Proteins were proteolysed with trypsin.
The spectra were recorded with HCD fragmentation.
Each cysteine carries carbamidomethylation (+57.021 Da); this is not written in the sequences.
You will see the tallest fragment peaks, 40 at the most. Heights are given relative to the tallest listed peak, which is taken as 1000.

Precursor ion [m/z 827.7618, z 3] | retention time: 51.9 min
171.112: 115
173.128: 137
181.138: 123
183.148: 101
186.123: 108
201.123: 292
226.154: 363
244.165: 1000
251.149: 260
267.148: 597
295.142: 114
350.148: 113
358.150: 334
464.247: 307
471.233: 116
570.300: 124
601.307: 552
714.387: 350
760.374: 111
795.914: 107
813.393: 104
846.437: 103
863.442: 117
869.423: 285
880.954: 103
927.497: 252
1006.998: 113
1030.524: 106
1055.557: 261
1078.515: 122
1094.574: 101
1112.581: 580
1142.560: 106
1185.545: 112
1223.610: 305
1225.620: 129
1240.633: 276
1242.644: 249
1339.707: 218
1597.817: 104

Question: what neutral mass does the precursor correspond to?
2480.264 Da = 3 × (m/z − 1.00728).

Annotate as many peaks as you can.
y2 (244.165); y4 (464.247); y5 (601.307); y6 (714.387); y8 (927.497); y9 (1055.557); y10 (1112.581); y11 (1240.633); y12 (1339.707); b2 (295.142); b9 (1142.560); y2-H2O (226.154); y11-NH3 (1223.610); a2 (267.148); int. AV (171.112); int. KG (186.123); int. LH (251.149); int. YW (350.148); int. HGY (358.150); int. LHGY (471.233)

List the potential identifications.
FFKGNKYWAVQGQNVLHGYPK 99%

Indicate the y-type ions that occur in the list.
y2, y4, y5, y6, y8, y9, y10, y11 and y12.

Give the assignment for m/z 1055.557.
mz=1055.557; ion=y9; description=the last 9 residues (QNVLHGYPK), charge 1+

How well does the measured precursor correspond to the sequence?
Calc. m/z 827.7657, error -4.7 ppm.